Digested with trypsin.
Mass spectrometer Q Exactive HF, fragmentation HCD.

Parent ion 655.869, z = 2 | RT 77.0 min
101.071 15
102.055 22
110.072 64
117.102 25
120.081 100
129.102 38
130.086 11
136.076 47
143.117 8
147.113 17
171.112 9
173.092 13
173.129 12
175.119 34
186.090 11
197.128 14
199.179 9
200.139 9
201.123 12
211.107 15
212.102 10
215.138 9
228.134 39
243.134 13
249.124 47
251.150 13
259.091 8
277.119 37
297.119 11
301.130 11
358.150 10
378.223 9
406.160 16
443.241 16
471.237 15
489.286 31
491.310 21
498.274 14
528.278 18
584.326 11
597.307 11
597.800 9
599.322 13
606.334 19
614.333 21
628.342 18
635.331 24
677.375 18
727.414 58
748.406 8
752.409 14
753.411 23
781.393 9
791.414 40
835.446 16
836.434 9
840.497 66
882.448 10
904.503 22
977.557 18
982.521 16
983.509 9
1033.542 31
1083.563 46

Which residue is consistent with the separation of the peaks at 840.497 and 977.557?
Subtraction gives 137.060, which matches the residue mass of histidine (H) (137.059).

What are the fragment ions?
175.12 y1, 614.33 y4, 727.41 y5, 840.50 y6, 977.56 y7, 489.29 y7^2+, 599.32 y9^2+, 171.11 b2, 471.24 b4, 584.33 b5, 597.31 y4-17, 143.12 a2, 443.24 a4, 358.15 GYH internal, 110.07 H immonium, 136.08 Y immonium

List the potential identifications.
IGYHLLYYLR, 99%

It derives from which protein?
Integrator complex subunit 3 (INTS3, Q68E01), residues 687 to 696.

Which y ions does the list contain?
y1, y4, y5, y6, y7 and y9.